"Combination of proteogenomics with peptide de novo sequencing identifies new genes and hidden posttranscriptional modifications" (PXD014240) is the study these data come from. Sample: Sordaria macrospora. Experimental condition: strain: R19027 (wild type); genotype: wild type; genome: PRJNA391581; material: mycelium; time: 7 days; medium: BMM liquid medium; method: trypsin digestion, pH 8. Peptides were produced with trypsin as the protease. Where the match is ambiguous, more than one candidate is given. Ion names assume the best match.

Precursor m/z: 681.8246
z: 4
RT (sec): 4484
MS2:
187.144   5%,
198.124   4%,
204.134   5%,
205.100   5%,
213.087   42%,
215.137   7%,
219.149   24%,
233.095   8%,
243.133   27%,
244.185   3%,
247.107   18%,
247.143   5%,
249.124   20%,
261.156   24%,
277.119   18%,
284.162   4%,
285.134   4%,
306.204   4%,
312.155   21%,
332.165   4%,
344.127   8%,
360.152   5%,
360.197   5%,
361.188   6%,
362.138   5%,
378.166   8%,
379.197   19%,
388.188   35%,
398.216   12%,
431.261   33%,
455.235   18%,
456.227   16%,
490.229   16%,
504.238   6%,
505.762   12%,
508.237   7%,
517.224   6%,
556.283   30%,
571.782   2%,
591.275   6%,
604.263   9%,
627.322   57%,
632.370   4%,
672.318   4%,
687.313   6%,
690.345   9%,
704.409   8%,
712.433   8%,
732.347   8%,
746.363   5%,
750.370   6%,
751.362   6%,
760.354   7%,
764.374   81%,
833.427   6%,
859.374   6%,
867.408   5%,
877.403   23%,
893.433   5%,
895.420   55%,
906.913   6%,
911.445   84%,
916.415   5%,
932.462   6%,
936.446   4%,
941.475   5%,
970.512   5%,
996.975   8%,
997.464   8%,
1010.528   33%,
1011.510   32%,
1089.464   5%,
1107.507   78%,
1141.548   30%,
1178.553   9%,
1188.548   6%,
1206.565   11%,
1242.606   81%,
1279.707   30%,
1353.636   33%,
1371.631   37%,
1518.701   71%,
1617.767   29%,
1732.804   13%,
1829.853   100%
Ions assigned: 204.134 -> y2; 205.100 -> TM-CO internal; 213.087 -> PD internal; 215.137 -> LE-CO internal; 219.149 -> VF-CO internal; 233.095 -> TM internal; 243.133 -> LE internal; 247.107 -> a2; 247.143 -> VF internal; 249.124 -> FE-CO internal; 261.156 -> y3; 277.119 -> FE internal; 285.134 -> FH internal; 312.155 -> PDV internal; 332.165 -> TMV internal; 344.127 -> ETM-H2O internal; 360.152 -> FET-H2O internal; 360.197 -> a3; 361.188 -> SKY-H2O internal; 362.138 -> ETM internal; 378.166 -> FET internal; 379.197 -> SKY internal; 388.188 -> b3; 398.216 -> y4; 455.235 -> y5; 456.227 -> y9++; 505.762 -> y10++; 508.237 -> ESKY internal; 517.224 -> b4; 556.283 -> y6; 604.263 -> b5; 627.322 -> y7; 732.347 -> b6; 746.363 -> y8-H2O; 751.362 -> y14-NH3++; 764.374 -> y8; 877.403 -> b7-H2O; 893.433 -> y9-H2O; 895.420 -> b7; 906.913 -> y17-NH3++; 911.445 -> y9; 996.975 -> y18++; 1010.528 -> y10; 1107.507 -> b9; 1141.548 -> y11; 1188.548 -> b10-H2O; 1206.565 -> b10; 1242.606 -> y12; 1353.636 -> b11; 1371.631 -> y13; 1518.701 -> y14; 1617.767 -> y15; 1732.804 -> y16; 1829.853 -> y17
Possible identities: {"[-17.0265]-QYLESKYPDVFETMVFHATGHGGK": "99%"}
Modifications: cyclisation to pyroglutamate on the N-terminus | Elemental formula: C125H178N30O37S | Theoretical neutral mass: 2723.2690 Da | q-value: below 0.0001 | Protein: Uncharacterized protein (SMACR_01553, A0A8S9A366) | Location: 220-243 | Organism: Sordaria macrospora | Neutral mass: 2723.269 Da | Order not fixed by the main ion series: Q1-L3, G23-K24